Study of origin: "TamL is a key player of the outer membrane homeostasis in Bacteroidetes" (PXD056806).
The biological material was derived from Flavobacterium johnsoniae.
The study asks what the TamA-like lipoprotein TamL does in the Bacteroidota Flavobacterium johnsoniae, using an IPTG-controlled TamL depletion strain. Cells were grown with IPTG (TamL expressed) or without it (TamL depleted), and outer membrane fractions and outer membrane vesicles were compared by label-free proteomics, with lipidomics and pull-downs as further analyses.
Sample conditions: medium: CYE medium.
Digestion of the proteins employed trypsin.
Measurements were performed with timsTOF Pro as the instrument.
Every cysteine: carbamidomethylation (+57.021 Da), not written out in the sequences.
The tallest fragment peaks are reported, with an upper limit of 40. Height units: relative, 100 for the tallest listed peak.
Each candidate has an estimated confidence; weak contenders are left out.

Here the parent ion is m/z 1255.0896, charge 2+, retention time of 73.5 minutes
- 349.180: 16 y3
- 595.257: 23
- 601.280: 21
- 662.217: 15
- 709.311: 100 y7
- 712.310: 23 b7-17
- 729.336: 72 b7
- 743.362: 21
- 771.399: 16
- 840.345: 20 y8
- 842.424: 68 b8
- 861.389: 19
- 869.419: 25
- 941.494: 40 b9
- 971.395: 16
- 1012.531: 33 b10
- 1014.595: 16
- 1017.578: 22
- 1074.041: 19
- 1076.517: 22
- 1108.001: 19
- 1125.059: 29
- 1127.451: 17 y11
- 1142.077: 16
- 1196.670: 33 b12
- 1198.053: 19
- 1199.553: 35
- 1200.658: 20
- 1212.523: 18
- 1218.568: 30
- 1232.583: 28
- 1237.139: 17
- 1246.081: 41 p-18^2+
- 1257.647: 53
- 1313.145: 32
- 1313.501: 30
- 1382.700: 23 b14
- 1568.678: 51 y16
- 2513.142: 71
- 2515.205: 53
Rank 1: VAEQSDVIVAALGESAEMSGESSSR, high
Molecular formula: C101H169N29O43S; Explained intensity: 43%; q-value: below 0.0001; Source protein: Periplasmic beta-glucosidase (SAMN05444388_10454, A0A1M5M5I3); Location: 496-520; Residues whose order the peaks leave open: V1-V7, A11-L12, G13-E14, S15-E17, S19-S22, S23-R25